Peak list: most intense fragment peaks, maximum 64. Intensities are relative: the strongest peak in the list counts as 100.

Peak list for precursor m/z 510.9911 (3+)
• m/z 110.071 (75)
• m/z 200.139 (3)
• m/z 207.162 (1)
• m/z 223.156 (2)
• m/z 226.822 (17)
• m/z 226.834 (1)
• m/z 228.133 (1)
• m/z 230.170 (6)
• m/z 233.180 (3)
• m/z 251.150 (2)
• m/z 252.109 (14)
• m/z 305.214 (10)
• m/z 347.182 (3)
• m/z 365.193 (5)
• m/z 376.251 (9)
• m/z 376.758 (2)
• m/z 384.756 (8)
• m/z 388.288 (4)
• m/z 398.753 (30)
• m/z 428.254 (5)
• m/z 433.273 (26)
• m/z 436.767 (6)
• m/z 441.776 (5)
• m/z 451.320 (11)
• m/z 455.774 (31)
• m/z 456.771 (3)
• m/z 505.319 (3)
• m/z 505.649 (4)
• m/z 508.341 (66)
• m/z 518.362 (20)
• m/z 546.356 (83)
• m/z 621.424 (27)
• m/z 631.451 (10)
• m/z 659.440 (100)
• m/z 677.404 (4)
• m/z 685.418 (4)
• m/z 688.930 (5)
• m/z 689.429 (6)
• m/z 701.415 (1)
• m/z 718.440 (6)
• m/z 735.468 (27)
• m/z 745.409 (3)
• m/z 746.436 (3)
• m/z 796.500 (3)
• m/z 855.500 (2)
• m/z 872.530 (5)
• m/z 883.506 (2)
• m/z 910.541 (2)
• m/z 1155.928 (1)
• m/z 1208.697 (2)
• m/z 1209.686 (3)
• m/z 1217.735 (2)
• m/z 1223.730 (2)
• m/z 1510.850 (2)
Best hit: [TMTpro]-AGLLHNIGK[TMTpro], 0.99
Mods: a TMTpro tag on the N-terminus and a TMTpro tag on K9
Chemical formula: C57[13C]14H121N15[15N]4O17
Calculated monoisotopic mass: 1529.9539 Da
Mass error: -1.6 ppm
Matched intensity: 85%
Bond coverage: 8 of 8
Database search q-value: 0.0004
Protein's organism: Bdellovibrio bacteriovorus
Stretches of unproven order: none
Annotation: 110.071 imm. H, 200.139 int NI-CO, 223.156 int LH-CO, 228.133 int NI, 251.150 int LH, 252.109 int HN, 305.214 cleaved tag, 365.193 int LHN, 376.251 b1, 398.753 b5++, 428.254 y5-NH3++, 433.273 b2, 436.767 y5++, 451.320 y1, 455.774 b6++, 505.319 p-NH3+++, 505.649 p-NH3+++ isotope, 508.341 y2, 518.362 a3, 546.356 b3, 621.424 y3, 659.440 b4, 718.440 y4-NH3, 735.468 y4, 796.500 b5, 855.500 y5-NH3, 872.530 y5, 910.541 b6

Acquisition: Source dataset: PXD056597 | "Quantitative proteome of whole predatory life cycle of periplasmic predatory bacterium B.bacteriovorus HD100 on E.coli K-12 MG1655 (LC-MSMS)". In terms of species, the sample is from Bdellovibrio bacteriovorus HD100. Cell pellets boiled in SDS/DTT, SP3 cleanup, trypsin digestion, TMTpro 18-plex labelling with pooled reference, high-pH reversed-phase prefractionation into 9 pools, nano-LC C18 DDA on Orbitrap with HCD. Sample details: strain: HD100 and K-12 MG1655; material: cell pellet; genotype: wild type; medium: Ca/HEPES buffer. Digested with trypsin. Spectrometer: Orbitrap Fusion Lumos.